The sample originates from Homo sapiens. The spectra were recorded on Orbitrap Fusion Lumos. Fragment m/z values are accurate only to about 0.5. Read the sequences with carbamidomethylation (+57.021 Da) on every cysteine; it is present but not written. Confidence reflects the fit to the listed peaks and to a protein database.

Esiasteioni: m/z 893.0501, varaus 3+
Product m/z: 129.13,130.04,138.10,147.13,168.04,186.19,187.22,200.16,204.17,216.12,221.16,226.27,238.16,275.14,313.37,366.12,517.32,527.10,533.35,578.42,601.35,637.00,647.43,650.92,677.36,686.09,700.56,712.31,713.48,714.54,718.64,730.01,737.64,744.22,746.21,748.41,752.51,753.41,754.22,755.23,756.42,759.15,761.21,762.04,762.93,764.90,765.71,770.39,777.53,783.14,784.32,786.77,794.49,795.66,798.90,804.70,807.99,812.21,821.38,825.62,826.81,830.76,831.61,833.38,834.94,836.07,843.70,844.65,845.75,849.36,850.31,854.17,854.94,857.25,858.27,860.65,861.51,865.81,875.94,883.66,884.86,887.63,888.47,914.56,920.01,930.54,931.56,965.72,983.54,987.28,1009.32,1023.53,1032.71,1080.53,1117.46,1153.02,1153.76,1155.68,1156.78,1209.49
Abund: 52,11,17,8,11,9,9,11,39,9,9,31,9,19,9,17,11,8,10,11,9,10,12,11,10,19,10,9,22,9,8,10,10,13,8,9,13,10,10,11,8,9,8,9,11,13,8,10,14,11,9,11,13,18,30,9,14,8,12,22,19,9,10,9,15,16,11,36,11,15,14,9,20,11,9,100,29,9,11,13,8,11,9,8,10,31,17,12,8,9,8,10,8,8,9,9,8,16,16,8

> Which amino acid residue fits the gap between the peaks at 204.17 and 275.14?
Delta = 70.97; match: alanine (A) (residue mass 71.04).

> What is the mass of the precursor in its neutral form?
With 1.00728 as the proton mass, (m/z − 1.00728) × 3 = 2676.128 Da.

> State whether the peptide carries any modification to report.
Yes, as follows: phosphorylation on S4.

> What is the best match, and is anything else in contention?
ADGS[Phospho]HREDDEDSKPKPNSDLEAGK 0.85 or ADGSHREDDEDS[Phospho]KPKPNSDLEAGK 0.10

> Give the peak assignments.
y1-H2O (129.13); y1 (147.13); y2-H2O (186.19); b2 or y2-NH3 (187.22); y2 (204.17); a3 (216.12); y3 (275.14); y5 (517.32); y13 2+ (686.09); b14-H3PO4 2+ (761.21); b13 2+ (762.04); y15 2+ (807.99); y21 3+ (812.21); y8 or b7 (833.38); b23 3+ (844.65); p-H3PO4 3+ (860.65); y9 (930.54); y9 isotope (931.56); b18 2+ (1023.53); b21-H3PO4 2+ (1153.02); y11 (1155.68); b11-H3PO4 (1209.49)

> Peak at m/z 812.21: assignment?
The signal at m/z 812.21 corresponds to y21 3+, namely the last 21 residues (SHREDDEDSKPKPNSDLEAGK), charge 3+.